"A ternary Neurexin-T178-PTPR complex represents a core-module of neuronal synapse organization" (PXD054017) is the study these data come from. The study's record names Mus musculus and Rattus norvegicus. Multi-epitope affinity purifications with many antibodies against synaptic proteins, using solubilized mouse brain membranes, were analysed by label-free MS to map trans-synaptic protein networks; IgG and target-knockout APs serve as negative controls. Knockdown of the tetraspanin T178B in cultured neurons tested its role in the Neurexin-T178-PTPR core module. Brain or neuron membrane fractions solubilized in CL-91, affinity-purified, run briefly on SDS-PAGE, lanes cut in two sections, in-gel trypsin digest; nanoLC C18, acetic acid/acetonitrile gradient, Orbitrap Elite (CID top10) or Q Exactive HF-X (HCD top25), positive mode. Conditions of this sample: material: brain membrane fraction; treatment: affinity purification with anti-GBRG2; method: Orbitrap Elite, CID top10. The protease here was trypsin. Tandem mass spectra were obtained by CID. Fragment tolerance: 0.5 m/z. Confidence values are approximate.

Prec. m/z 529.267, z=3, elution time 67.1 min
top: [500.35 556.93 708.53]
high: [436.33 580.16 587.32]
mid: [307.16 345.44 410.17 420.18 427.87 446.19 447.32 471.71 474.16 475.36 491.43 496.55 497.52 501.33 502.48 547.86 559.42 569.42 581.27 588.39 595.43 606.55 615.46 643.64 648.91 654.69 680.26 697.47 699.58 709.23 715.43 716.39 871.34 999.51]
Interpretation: GLGFVLGAYQC(+57.02)IC(+57.02)K
Conf.: confident
Mods: carbamidomethylation on C11 and carbamidomethylation on C13 | Molecular formula: C71H112N18O19S2 | Calculated monoisotopic mass: 1584.7793 Da | Cleavages seen: 9 of 13 | Protein's organism: Mus musculus | Measured neutral mass: 1584.779 Da
Peak identities:
| m/z | ion |
|---|---|
| 708.53 | y_12^2+ or y_5 |
| 500.35 | y_8^2+ |
| 556.93 | y_9^2+ |
| 580.16 | y_4 |
| 436.33 | y_6^2+ |
| 587.32 | b_6 |
| 715.43 | b_8 |
| 474.16 | b_5 |
| 606.55 | y_10^2+ |
| 581.27 | y_4 isotope |
| 871.34 | y_6 |
| 420.18 | y_3 |
| 446.19 | a_5 |
| 307.16 | y_2 |
| 999.51 | y_8 |
| 716.39 | b_8 isotope |
| 680.26 | y_11^2+ |
| 588.39 | b_6 isotope |
| 547.86 | y_9-H2O^2+ |
| 569.42 | b_6-H2O |
| 559.42 | a_6 |
| 471.71 | y_7^2+ |
| 475.36 | b_5 isotope |